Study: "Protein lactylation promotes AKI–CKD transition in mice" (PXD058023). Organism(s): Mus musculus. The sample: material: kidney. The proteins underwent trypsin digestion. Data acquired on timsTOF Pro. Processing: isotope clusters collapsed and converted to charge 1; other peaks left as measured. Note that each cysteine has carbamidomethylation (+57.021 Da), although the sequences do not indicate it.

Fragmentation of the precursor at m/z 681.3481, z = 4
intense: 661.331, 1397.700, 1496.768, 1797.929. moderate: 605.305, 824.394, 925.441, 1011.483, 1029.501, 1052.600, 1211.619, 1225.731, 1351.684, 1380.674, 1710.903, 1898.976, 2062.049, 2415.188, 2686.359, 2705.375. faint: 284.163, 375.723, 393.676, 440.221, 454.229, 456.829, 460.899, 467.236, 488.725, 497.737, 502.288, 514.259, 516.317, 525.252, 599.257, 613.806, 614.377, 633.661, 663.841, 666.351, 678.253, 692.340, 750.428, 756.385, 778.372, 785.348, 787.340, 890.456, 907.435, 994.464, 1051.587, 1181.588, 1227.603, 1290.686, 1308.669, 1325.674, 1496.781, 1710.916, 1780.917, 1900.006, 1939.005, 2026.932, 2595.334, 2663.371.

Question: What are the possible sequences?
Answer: REDIFYTSK(hib)VWCTSLHPELVR
Estimated confidence: probable

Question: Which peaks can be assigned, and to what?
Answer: 1397.700 = y11; 1496.768 = y12; 661.331 = b5; 1797.929 = y14; 1211.619 = y10; 824.394 = b6; 1710.903 = y13; 925.441 = b7; 1898.976 = y15; 2062.049 = y16; 1380.674 = y11-NH3; 514.259 = b4; 1051.587 = y9; 750.428 = y6; 994.464 = b8-H2O; 1325.674 = b10; 907.435 = b7-H2O; 1780.917 = y14-NH3; 497.737 = b8-H2O^2+; 756.385 = b11^2+; 613.806 = b9^2+; 890.456 = y14-H2O^2+; 516.317 = y4; 633.661 = y15^3+; 502.288 = internal-TSK(hib)V

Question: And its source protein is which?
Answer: Aldo-keto reductase family 1 member C21 (Akr1c21, Q91WR5), residues 76 to 96.

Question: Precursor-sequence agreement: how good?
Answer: Theory gives m/z 681.3469; the error is then +1.8 ppm.

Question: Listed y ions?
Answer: y4, y6, y9, y10, y11, y12, y13, y14, y15 and y16.

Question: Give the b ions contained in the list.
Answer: b4, b5, b6, b7, b9, b10 and b11.